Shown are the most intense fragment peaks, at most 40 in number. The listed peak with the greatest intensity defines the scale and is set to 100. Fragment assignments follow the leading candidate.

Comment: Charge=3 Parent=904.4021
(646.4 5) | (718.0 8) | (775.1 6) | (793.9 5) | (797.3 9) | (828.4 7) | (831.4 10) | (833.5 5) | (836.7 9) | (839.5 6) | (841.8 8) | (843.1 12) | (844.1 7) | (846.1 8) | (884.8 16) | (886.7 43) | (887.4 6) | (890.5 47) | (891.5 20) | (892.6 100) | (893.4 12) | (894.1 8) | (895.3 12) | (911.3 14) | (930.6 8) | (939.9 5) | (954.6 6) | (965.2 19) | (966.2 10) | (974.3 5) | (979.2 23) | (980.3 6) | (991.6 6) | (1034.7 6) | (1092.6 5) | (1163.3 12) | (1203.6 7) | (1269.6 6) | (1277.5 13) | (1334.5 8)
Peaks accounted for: 646.4 (y6), 890.5 (y8), 991.6 (y9), 1092.6 (y10), 718.0 (y14++), 775.1 (y15++), 930.6 (y18++), 965.2 (b9), 1277.5 (b12), 1334.5 (b13), 911.3 (b18++ or b19-H3PO4++), 891.5 (y8 iso1), 966.2 (b9 iso1)
ID: EQEGPS[Phospho]GSLPTNGPSTTTPFANATNR
Probability correct: 50%
Could also be: EQEGPSGS[Phospho]LPTNGPSTTTPFANATNR 35%
The site of the modification is ambiguous.

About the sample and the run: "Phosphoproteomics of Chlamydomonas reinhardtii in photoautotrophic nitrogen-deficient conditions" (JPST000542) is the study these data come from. Phosphopeptide-enriched digests of Chlamydomonas cells analysed by LC-MS/MS on an LTQ Orbitrap. The sample: organism: Chlamydomonas reinhardtii; material: cells; genotype: wild type; medium: photoautotrophic, nitrogen-deficient, air with 5% CO2. Protein digestion was performed with trypsin. What were the spectra measured on? LTQ Orbitrap. Fragments were measured at unit resolution, so match them within 0.5 m/z.